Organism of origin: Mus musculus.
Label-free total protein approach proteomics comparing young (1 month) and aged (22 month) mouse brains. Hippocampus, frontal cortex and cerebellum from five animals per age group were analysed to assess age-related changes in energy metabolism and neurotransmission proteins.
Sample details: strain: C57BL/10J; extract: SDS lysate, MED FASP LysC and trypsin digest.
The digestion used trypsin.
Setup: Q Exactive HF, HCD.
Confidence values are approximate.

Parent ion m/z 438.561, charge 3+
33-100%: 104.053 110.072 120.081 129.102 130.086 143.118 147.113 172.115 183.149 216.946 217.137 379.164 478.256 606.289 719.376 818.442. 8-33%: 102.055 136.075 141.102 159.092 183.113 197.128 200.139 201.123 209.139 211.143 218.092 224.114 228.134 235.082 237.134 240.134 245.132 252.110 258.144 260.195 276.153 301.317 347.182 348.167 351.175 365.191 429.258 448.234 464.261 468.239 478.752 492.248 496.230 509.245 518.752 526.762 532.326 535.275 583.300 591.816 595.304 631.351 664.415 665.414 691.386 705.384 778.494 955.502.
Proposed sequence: MLNHVLNICEK
Conf.: 0.99
Modifications: none | Calculated monoisotopic mass: 1312.6632 Da | Explained intensity: 65% | Cleavages seen: 10 of 10 | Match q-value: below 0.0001 | Protein: N-alpha-acetyltransferase 50 (Naa50, Q6PGB6) | Protein positions: 92-102 | Organism: Mus musculus
Peak labels: 102.06 -> E immonium; 104.05 -> M immonium; 110.07 -> H immonium; 129.10 -> y1-H2O; 130.09 -> y1-NH3; 147.11 -> y1; 200.14 -> int. LN-CO; 209.14 -> int. HV-CO; 217.14 -> a2; 224.11 -> int. NH-CO; 228.13 -> int. LN; 237.13 -> int. HV; 245.13 -> b2; 252.11 -> int. NH; 258.14 -> y2-H2O; 276.15 -> y2; 351.18 -> int. NHV; 365.19 -> int. LNH; 379.16 -> y3; 464.26 -> int. LNHV; 468.24 -> a4; 478.26 -> y8++; 492.25 -> y4; 496.23 -> b4; 526.76 -> y9-NH3++; 535.28 -> y9++; 583.30 -> y10-NH3++; 591.82 -> y10++; 595.30 -> b5; 606.29 -> y5; 719.38 -> y6; 818.44 -> y7; 955.50 -> y8